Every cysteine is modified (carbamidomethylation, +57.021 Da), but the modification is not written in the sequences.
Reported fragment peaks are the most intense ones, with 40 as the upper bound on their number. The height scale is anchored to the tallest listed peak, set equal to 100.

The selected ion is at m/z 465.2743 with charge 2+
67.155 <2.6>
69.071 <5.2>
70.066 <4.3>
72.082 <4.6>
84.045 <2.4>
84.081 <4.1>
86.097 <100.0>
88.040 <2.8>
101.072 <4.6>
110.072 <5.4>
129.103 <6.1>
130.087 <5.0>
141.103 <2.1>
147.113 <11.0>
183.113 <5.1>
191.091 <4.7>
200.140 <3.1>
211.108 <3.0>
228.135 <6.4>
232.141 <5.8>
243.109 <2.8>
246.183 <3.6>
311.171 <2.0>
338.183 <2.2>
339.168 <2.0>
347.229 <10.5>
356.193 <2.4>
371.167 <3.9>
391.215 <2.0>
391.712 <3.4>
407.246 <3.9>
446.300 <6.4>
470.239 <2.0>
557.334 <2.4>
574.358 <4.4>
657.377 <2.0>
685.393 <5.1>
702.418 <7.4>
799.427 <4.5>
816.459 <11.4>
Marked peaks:
* 147.113 = y1
* 246.183 = y2
* 347.229 = y3
* 446.300 = y4
* 574.358 = y5
* 702.418 = y6
* 816.459 = y7
* 228.135 = b2
* 356.193 = b3
* 129.103 = y1-H2O
* 130.087 = y1-NH3
* 557.334 = y5-NH3
* 685.393 = y6-NH3
* 799.427 = y7-NH3
* 211.108 = b2-NH3
* 338.183 = b3-H2O
* 339.168 = b3-NH3
* 200.140 = a2
* 243.109 = int NQ
* 371.167 = int NQQ
* 470.239 = int NQQV
* 72.082 = Imm-V
* 84.045 = Imm-Q-NH3
* 84.081 = Imm-K-NH3
* 86.097 = Imm-L/I
* 101.072 = Imm-Q
Rank 1: INQQVTVK
Est. probability: 99%
Formula: C40H72N12O13; Error: -0.1 ppm; Intensity explained: 81%; Bonds covered: 7 of 7; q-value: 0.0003; Protein: Trigger factor (tig, A0ABY3ZBJ6); Species: Streptomyces rimosus; Neutral mass: 928.534 Da

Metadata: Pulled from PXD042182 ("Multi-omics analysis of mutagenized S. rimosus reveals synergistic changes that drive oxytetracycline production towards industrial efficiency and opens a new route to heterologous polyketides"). The specimen is from Streptomyces rimosus subsp. rimosus. Recorded for this sample: material: cells. The proteins had been digested by trypsin. Data acquired on Q Exactive HF. Multiply charged fragments may be listed at their singly charged m/z, since the data were charge-deconvoluted.